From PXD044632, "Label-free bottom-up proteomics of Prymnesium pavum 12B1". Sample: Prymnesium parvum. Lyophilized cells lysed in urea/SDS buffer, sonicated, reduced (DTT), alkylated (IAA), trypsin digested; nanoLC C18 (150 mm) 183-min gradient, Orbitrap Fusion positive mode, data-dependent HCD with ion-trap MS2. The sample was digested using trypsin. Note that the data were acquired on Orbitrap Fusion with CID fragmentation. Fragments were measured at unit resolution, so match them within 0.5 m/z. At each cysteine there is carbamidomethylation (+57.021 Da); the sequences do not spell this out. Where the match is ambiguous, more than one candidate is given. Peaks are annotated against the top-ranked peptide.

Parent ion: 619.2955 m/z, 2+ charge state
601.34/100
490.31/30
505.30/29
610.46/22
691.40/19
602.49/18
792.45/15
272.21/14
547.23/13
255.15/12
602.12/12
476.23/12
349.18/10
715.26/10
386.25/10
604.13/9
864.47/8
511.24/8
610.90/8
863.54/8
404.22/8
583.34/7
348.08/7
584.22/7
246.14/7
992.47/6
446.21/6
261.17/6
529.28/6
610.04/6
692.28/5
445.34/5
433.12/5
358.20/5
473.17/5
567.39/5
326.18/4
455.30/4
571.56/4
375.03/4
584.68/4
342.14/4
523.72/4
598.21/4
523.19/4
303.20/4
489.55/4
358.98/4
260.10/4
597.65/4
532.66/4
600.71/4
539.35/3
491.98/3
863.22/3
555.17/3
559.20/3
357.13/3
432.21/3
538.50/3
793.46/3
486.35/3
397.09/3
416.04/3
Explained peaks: 246.14: b3, 357.13: b4-18, 386.25: y3-18, 404.22: y3, 432.21: y8^2, 446.21: b5, 505.30: y4, 529.28: b6-18, 547.23: b6, 610.46: parent-18^2, 691.40: y6, 692.28: y6+i, 715.26: b8-18, 792.45: y7, 793.46: y7+i, 863.54: y8, 992.47: y9
Best hit: SSAEATSVTEQK [99%]
Mods: none
Elemental formula: C49H84N14O23
Theoretical neutral mass: 1236.5834 Da
Error: -5.6 ppm
Intensity explained: 31%
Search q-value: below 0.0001
From protein: WW domain-containing protein (AB1Y20_015454, A0AB34JX89)
Residues: 334-345
Species: Prymnesium parvum
Residues whose order the peaks leave open: S1-A3, S7-V8, E10-K12